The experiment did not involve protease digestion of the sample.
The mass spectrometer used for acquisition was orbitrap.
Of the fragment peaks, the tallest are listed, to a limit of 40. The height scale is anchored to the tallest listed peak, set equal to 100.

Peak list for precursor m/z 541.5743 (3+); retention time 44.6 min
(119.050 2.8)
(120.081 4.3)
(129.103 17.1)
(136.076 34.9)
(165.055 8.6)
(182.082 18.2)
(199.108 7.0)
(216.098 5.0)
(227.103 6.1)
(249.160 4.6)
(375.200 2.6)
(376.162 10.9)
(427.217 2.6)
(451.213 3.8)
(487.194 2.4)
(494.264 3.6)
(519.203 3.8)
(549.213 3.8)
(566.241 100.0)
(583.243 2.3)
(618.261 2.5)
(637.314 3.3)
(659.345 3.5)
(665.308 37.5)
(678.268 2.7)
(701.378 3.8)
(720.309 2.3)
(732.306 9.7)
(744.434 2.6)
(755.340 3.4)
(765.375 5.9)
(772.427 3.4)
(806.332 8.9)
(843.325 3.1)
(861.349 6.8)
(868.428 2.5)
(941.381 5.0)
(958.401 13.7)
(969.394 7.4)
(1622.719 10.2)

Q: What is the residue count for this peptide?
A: 13 residues.

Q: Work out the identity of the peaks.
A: 566.24 b4, 665.31 b5, 136.08 immonium Y, 182.08 y1, 958.40 y8, 376.16 y3, 732.31 y6, 199.11 internal PE-CO, 861.35 y7, 227.10 internal PE, 941.38 y8-NH3, 549.21 b4-NH3, 451.21 b3, 637.31 a5, 618.26 y5, 487.19 y4-NH3, 583.24 internal PENNQ, 720.31 internal PENNQH

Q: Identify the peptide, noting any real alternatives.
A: RYMDVPENNQHGY (0.99)

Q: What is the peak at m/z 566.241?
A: The peak at m/z 566.241 is b4: the first 4 residues (RYMD), charge 1+.

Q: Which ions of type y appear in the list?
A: y1, y3, y5, y6, y7 and y8.